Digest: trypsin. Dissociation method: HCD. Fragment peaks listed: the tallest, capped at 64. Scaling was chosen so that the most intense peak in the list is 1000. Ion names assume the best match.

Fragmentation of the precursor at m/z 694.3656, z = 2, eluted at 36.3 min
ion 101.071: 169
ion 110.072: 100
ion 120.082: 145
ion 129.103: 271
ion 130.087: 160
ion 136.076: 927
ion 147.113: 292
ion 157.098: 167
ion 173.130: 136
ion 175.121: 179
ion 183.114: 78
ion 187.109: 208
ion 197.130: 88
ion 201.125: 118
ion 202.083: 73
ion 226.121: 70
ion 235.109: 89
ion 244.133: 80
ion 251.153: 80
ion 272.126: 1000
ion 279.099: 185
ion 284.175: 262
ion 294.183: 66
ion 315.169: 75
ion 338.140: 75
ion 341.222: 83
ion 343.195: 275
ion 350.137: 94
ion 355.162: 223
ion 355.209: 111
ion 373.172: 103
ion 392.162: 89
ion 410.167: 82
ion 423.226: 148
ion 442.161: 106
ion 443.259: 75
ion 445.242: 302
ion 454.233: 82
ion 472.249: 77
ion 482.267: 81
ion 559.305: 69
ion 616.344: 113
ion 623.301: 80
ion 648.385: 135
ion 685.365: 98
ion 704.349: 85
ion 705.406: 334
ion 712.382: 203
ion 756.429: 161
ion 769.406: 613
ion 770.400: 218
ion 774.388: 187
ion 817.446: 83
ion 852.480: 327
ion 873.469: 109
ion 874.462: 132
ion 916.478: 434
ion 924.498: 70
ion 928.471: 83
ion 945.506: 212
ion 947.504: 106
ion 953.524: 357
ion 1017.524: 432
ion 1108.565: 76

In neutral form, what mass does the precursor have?
1386.717 Da, from (m/z − 1.00728) × 2.

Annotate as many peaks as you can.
{"y1+": 147.113, "y2+": 284.175, "y3+": 355.209, "y6+": 712.382, "y7+": 769.406, "y8+": 916.478, "y9+": 1017.524, "b2+": 157.098, "b3+": 272.126, "y1-NH3+": 130.087, "y6-CH4SO+": 648.385, "y7-CH4SO+": 705.406, "y8-CH4SO+": 852.480, "y9-CH4SO+": 953.524, "b5-H2O+": 454.233, "a2+": 129.103, "a3+": 244.133, "GDVT internal": 373.172, "Imm-H": 110.072, "Imm-F": 120.082}

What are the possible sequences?
VGDVTFGPM(ox)LAHK
Estimated confidence: 90%

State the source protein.
Dihydrolipoyl dehydrogenase, mitochondrial (LPD1, P09624), residues 344 to 356.

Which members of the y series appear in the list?
y1, y2, y3, y6, y7, y8 and y9.

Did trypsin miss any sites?
Count: 0.

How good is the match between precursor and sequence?
The calculated m/z equals 694.3556; accordingly, the error equals +14.5 ppm.